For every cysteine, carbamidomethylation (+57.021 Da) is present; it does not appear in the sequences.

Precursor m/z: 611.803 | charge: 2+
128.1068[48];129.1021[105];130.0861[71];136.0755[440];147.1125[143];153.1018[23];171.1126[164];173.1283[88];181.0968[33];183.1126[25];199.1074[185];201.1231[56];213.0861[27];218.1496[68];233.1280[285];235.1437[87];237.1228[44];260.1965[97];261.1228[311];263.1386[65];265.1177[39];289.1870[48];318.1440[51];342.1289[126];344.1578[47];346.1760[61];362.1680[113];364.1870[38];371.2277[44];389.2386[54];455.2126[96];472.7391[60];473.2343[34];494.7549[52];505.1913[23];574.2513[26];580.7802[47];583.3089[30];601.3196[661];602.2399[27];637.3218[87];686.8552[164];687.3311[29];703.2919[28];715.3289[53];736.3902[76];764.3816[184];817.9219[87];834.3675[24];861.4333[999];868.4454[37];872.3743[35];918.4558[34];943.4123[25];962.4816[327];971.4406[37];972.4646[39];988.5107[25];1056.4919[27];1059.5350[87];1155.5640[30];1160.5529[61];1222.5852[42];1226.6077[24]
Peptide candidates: {"YPTPYPDELK": 0.99}
PTMs: none | Chemical formula: C58H83N11O18 | Theoretical neutral mass: 1221.5918 Da | Share of listed intensity explained: 73% | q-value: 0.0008
Ion assignments: y1-H2O (129.10); y1-NH3 (130.09); imm Y (136.08); y1 (147.11); int. PT-CO (171.11); int. PT-H2O (181.10); int. PT (199.11); int. PD (213.09); a2 (233.13); y2 (260.20); b2 (261.12); int. PDE (342.13); b3-H2O (344.16); b3 (362.17); y3-H2O (371.23); y3 (389.24); int. PDEL (455.21); y8-H2O++ (472.74); y8-NH3++ (473.23); int. YPDE (505.19); y5-H2O (583.31); y5 (601.32); int. PYPDEL (715.33); y6 (764.38); b7 (834.37); y7 (861.43); y8 (962.48); y9 (1059.54)
Looks chimeric with: VTYVVIGDGRDEEIAAK, 3+, precursor 612.32. Ions: b2 (201.12); y2 (218.15); y3 (289.19); b3 (364.19); y9 (988.51); y11 (1160.55)

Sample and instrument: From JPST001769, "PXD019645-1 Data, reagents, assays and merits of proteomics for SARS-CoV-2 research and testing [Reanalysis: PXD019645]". The protease here was trypsin. The data come from Orbitrap Fusion Lumos.